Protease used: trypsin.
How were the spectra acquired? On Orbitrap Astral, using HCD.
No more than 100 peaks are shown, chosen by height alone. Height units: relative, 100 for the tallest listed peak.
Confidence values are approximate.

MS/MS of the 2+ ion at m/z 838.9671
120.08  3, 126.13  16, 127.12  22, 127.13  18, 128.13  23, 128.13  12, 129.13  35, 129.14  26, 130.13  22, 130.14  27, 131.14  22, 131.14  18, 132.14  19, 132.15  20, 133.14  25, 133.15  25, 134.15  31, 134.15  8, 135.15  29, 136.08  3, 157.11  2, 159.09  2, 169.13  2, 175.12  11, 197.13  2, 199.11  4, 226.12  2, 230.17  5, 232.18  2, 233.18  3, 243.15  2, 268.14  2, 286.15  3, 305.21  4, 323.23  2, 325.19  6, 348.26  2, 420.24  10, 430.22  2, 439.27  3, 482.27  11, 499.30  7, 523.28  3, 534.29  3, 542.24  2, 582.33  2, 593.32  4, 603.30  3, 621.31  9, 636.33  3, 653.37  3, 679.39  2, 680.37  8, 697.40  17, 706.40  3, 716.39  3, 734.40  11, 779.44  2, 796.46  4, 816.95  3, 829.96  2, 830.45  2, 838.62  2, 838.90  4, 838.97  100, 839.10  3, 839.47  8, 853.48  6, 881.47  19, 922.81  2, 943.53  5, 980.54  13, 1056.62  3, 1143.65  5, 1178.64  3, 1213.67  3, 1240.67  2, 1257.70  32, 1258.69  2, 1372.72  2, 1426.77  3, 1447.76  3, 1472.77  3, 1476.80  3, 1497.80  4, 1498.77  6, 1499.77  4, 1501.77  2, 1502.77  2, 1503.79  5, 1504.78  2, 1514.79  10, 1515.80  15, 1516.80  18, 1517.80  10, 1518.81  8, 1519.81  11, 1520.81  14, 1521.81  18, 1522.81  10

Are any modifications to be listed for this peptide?
Yes. Modification entry: a TMTpro tag on the N-terminus.

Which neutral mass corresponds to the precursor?
Take the m/z, subtract 1.00728, multiply what remains by 2, and you get 1675.920 Da.

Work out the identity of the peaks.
{"175.12": "y1", "499.30": "y4", "697.40": "y6", "796.46": "y7", "943.53": "y8", "1056.62": "y9", "1143.65": "y10", "1257.70": "y11", "420.24": "b1", "534.29": "b2", "621.31": "b3", "734.40": "b4", "881.47": "b5", "980.54": "b6", "1178.64": "b8", "157.11": "y1-18", "286.15": "y2-17", "482.27": "y4-17", "582.33": "y5-18", "679.39": "y6-18", "680.37": "y6-17", "779.44": "y7-17", "1240.67": "y11-17", "603.30": "b3-18", "716.39": "b4-18", "593.32": "a3", "706.40": "a4", "829.96": "prec-18^2+", "830.45": "prec-17^2+", "838.97": "prec^2+", "169.13": "int VP-28", "197.13": "int VP", "199.11": "int PT", "325.19": "int PVQ", "523.28": "int PTPVQ", "120.08": "imm. F", "305.21": "tag ion", "126.13": "reporter", "127.12": "reporter", "127.13": "reporter", "128.13": "reporter", "128.13": "reporter", "129.13": "reporter", "129.14": "reporter", "130.13": "reporter", "130.14": "reporter", "131.14": "reporter", "131.14": "reporter", "132.14": "reporter", "132.15": "reporter", "133.14": "reporter", "133.15": "reporter", "134.15": "reporter", "134.15": "reporter", "135.15": "reporter", "839.47": "prec^2+ isotope", "1258.69": "y11 isotope"}

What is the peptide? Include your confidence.
(+304.21)-DNSLFVPTPVQR
Match confidence: 0.99
Runners-up: -

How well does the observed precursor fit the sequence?
Error in ppm: -1.3 (calculated m/z 838.9682).

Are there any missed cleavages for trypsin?
There are none.